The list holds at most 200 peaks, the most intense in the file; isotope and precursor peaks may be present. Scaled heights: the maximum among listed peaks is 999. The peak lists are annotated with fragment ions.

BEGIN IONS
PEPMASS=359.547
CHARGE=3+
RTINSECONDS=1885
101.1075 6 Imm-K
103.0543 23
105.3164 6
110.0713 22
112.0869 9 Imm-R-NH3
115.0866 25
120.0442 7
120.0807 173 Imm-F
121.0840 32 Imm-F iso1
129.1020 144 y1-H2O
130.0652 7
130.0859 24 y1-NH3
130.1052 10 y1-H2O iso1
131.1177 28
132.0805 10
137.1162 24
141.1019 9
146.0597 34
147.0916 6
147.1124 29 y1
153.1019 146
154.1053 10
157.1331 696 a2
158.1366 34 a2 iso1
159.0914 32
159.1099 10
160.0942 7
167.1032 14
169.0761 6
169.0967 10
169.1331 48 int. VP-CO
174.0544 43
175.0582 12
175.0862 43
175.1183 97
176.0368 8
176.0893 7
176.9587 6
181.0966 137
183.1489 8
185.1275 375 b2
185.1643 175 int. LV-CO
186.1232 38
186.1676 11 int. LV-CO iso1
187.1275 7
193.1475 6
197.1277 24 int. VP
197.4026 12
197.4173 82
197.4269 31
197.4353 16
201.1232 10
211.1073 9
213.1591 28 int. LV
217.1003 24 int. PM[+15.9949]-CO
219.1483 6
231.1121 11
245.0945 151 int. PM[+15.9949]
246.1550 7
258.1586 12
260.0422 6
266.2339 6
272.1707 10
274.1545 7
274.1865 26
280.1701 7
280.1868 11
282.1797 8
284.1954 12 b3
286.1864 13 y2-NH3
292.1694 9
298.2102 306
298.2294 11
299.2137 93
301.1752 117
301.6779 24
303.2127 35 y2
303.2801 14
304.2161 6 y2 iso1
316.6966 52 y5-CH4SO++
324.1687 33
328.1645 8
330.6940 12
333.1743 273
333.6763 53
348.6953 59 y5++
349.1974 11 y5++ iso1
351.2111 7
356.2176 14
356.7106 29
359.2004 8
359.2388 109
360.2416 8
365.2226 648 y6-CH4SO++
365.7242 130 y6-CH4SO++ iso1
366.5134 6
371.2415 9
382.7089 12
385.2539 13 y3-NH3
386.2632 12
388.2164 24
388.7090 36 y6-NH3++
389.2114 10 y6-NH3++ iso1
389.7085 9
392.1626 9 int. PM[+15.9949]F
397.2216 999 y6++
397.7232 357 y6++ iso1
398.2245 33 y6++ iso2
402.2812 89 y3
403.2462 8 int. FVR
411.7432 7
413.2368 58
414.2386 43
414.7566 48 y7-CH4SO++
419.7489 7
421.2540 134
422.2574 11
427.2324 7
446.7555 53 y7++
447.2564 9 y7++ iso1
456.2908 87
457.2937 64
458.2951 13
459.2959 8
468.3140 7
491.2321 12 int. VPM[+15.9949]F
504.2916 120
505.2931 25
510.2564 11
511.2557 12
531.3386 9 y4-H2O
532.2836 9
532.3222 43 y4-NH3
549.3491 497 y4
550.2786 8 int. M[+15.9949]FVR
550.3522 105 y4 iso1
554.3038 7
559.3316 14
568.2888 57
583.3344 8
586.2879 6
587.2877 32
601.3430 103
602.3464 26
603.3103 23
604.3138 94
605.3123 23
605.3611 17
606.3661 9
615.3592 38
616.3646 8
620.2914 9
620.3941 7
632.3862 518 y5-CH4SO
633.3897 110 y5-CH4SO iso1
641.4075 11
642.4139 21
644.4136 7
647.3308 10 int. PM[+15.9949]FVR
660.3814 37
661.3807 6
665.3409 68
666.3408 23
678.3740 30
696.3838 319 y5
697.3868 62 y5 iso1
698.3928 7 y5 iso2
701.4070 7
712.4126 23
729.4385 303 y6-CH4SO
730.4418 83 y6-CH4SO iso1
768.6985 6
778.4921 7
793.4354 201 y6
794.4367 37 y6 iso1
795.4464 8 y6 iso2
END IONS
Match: ALVPM[+15.9949]FVRK
Estimated confidence: secure, 99%
Mods: oxidation on M5
Elemental formula: C50H85N13O11S
Cleavages seen: 7 of 8
From protein: NADPH--cytochrome P450 reductase (POR, P16435)
Protein's organism: Homo sapiens
Precursor neutral mass: 1075.619 Da
Residues the ladder does not order: A1-L2

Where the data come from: The origin of the sample is Homo sapiens. The sample: strain: HEK293; material: cells; extract: total proteome; method: SILAC labelling; fraction: 14. Proteins were cut into peptides with trypsin. The fragments were produced by HCD.